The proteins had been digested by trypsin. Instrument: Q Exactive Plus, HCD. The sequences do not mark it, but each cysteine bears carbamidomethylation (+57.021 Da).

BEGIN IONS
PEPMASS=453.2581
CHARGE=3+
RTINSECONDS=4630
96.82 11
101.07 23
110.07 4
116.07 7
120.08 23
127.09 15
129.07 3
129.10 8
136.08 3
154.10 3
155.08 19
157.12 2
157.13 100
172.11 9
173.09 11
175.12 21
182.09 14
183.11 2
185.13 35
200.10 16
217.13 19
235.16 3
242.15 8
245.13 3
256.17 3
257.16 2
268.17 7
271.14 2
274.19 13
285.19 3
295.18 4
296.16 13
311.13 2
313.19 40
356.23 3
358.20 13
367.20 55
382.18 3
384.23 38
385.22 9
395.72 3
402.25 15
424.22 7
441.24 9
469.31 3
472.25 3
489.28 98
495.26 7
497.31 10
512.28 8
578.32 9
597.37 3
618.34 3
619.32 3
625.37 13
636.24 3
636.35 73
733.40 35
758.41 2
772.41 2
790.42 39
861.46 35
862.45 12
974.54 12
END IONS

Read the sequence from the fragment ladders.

For precursor m/z 453.2581 and charge 3+: neutral mass 1356.752 Da.

y ions in order from the C-terminus, measured from water plus a proton (19.018):
y1 175.12: +156.10 = R
y2 274.19: +99.07 = V
y3 402.25: +128.06 = Q
y4 489.28: +87.03 = S
y5 636.35: +147.07 = F
y6 733.40: +97.05 = P
y7 790.42: +57.02 = G
y8 861.46: +71.04 = A
y9 974.54: +113.08 = L/I
Last y ion to whole peptide (MH+): 383.22 = a gap, left open

b fragments, read from the N-terminus, starting with one proton (1.007):
b2 185.13: +184.12 = possibly A + L/I
b3 313.19: +128.06 = Q
b4 384.23: +71.04 = A
b5 497.31: +113.08 = L/I
b ion 625.37: +128.06 = possibly Q, or A + G

Putting the steps together: <184.12>QALAGPFSQVR. This is not a full sequence. Mass does not tell L from I, so L stands for either.

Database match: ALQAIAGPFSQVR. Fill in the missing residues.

- AL: calculated 184.121, observed 184.12
Whole peptide: calculated 1356.751 Da, measured 1356.752.

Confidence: very high, 99%
Ions assigned: imm Q at 101.07, imm F at 120.08, internal-GP-CO at 127.09, internal-AG at 129.07, internal-GP at 155.08, a2 at 157.13, internal-QA-CO at 172.11, y1 at 175.12, b2 at 185.13, internal-QA at 200.10, internal-PF-CO at 217.13, internal-LQ at 242.15, internal-PF at 245.13, internal-AIA at 256.17, y2-NH3 at 257.16, y2 at 274.19, a3 at 285.19, b3-H2O at 295.18, b3-NH3 at 296.16, b3 at 313.19, a4 at 356.23, y6-H2O++ at 358.20, y6++ at 367.20, b4 at 384.23, y3-NH3 at 385.22, y7++ at 395.72, y3 at 402.25, a5 at 469.31, y4-NH3 at 472.25, y4 at 489.28, b5 at 497.31, y11-H2O++ at 578.32, a7 at 597.37, y5-H2O at 618.34, y5-NH3 at 619.32, b7 at 625.37, y5 at 636.35, y6 at 733.40, y7-H2O at 772.41, y7 at 790.42, y8 at 861.46, y9 at 974.54